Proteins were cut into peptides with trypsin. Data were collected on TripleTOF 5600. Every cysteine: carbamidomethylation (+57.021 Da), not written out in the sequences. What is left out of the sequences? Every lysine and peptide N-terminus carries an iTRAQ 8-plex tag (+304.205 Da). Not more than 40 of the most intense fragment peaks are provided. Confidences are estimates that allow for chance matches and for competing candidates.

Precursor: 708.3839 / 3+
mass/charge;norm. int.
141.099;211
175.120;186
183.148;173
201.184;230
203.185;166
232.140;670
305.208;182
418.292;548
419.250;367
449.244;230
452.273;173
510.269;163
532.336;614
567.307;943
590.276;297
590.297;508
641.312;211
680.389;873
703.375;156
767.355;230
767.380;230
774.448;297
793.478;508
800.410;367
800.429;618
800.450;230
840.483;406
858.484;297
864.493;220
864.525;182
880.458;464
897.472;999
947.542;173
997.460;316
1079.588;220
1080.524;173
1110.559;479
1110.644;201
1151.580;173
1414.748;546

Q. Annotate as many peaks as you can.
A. 175.12 y(1) | 449.24 y(9)++ | 452.27 b(1) | 567.31 b(2) | 590.30 y(6) | 680.39 b(3) | 703.38 y(7) | 793.48 b(4) | 800.43 y(8) | 864.53 b(5) | 880.46 y(9)-NH3 | 897.47 y(9) | 947.54 b(6)-H2O | 1079.59 b(7)

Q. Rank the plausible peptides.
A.
- FDLLATNFPPLPGSSSR [high]

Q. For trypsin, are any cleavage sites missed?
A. Zero.

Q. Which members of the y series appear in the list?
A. y1, y6, y7, y8 and y9.

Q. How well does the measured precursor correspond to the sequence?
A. theoretical_mz=708.3861; error=-3.1 ppm.